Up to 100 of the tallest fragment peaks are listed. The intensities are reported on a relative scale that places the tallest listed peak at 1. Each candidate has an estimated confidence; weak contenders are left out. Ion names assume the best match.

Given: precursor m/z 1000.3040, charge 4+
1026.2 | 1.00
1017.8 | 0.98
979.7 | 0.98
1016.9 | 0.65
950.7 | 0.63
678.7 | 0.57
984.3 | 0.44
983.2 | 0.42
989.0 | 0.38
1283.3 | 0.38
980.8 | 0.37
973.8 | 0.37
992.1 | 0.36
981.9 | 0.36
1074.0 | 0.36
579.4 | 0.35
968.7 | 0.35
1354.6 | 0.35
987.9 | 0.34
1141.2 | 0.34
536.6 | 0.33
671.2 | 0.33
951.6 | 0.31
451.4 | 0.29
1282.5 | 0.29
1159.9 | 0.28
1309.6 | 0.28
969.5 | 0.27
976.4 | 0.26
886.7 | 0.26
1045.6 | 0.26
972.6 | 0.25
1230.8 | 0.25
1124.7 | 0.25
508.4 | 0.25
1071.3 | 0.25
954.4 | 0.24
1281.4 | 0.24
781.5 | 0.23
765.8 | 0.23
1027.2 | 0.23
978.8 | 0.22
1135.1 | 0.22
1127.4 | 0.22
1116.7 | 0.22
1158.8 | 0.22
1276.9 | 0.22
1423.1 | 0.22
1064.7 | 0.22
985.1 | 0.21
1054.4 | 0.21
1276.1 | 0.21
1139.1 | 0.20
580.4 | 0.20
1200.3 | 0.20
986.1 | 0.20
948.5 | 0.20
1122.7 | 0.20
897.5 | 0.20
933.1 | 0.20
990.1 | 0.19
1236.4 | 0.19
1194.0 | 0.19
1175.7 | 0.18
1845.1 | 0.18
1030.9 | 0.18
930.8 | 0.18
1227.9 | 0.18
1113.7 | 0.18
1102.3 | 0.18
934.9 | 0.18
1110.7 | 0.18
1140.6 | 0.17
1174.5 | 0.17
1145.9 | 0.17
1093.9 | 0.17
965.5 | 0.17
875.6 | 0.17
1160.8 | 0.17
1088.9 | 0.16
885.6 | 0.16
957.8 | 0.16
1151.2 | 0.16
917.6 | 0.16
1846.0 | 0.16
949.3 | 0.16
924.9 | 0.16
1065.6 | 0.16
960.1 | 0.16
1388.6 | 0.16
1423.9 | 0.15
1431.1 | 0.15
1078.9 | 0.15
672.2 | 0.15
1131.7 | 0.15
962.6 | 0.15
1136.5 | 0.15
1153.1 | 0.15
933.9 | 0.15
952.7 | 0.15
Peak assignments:
mz,ion
451.4,y1 +K[+304.2071]
579.4,y2 +Q
678.7,y3 +V
934.9,y13^2+
972.6,b6
536.6,b7^2+ +V
1158.8,b8 +S
1016.9,b13^2+
1227.9,b17^2+
1309.6,b18^2+ +Y
1140.6,b8-H2O
1122.7,b15^2+ or y7-NH3
Peptide matches:
* [+304.2071]-SQPLQNVSTVLQ[+0.9840]K[+304.2071]PNPLYNQNTDMVQK[+304.2071] (confidence 20%)
* [+304.2071]-SQPLQN[+0.9840]VSTVLQK[+304.2071]PNPLYNQNTDMVQK[+304.2071] (confidence 20%)
* [+304.2071]-SQPLQNVSTVLQK[+304.2071]PN[+0.9840]PLYNQNTDMVQK[+304.2071] (confidence 15%)
* [+304.2071]-SQPLQ[+0.9840]NVSTVLQK[+304.2071]PNPLYNQNTDMVQK[+304.2071] (confidence 15%)
Localization is not certain.

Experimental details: Organism of origin: Homo sapiens. HEK293T cells were subjected to Torin1 treatment or withdrawal of single amino acids, and newly synthesized proteins were labelled with azidohomoalanine, enriched on streptavidin and quantified by TMTpro 16plex. Experimental condition: strain: HEK293T; material: cultured cells; extract: AHA-labelled newly synthesized proteins, streptavidin enrichment. Digestion enzyme: trypsin. Spectra from Orbitrap Fusion Lumos, fragmentation method CID. Expect fragment mass errors of up to 0.5 m/z.